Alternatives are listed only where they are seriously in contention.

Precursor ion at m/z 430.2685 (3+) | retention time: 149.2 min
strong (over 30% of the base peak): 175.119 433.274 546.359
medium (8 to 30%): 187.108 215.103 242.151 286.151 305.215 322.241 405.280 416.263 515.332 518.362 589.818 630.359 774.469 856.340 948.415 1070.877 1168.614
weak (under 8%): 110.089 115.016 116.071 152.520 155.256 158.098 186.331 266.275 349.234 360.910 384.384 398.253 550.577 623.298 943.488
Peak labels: y1 +R (175.119), y3 +LQ (416.263), y4 +V (515.332), y5 +D (630.359), b1 +[+304.2071]-Q (433.274), b2 +L (546.359), b4 +LD (774.469), y2-NH3 (286.151), y3-H2O (398.253), a1 (405.280), a2 (518.362), int(DV-CO) (187.108), int(DV) (215.103), int(LQ) (242.151), whole tag (305.215)
Sequence: [+304.2071]-QLLDVLQR
Estimated confidence: near certain, 99%
Mods: a TMTpro tag on the N-terminus
Chemical formula: C51[13C]7H102N14[15N]2O16
Matched intensity: 71%
Bonds covered: 6 of 7
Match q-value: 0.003
Species: Mus musculus
Precursor neutral mass: 1287.784 Da
Order taken from the database: L6-Q7

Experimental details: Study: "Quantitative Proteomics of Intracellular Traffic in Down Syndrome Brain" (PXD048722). The material is from Mus musculus. Sample details: strain: Ts65Dn x B6C3F1 offspring; material: cerebral cortex synaptic fraction; extract: Triton-insoluble synaptic fraction. The protein sample was treated with trypsin for digestion. For these measurements the instrument was Orbitrap Fusion.